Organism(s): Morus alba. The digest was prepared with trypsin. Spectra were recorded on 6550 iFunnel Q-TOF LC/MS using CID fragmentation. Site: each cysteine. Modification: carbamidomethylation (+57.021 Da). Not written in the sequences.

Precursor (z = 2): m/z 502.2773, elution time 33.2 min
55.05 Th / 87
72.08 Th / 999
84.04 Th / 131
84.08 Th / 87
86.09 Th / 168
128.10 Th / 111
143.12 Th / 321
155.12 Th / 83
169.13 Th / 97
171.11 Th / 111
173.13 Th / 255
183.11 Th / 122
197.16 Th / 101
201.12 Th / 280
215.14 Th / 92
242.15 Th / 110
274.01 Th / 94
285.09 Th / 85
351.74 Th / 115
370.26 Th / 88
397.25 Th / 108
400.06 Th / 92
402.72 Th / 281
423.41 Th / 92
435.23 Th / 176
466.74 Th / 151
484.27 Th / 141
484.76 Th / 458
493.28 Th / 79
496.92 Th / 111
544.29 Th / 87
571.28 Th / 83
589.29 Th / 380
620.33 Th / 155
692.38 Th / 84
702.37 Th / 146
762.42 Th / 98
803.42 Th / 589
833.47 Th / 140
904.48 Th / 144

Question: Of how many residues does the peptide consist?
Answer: It has 9 residues.

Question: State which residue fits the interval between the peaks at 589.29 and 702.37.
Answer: Gap: 113.08 | Match: leucine or isoleucine (L/I) | Residue mass: 113.08

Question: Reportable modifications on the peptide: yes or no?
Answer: Yes. What should be reported: deamidation on N6.

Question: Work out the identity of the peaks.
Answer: y5 589.29 | y6 +L 702.37 | y7 +T 803.42 | y8 +T 904.48 | b2 +VT 201.12 | b5 +TLE 544.29 | y5-H2O 571.28 | b2-H2O 183.11 | b4-H2O 397.25 | a2 173.13 | precursor-H2O^2+ 493.28 | imm V 72.08 | imm E-H2O 84.04 | imm L/I 86.09

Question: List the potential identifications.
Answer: VTTLEN[Deamidated]GLR (0.95)

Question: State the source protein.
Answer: mitochondrial processing peptidase (L484_021009, W9QID6, Morus notabilis), residues 102 to 110.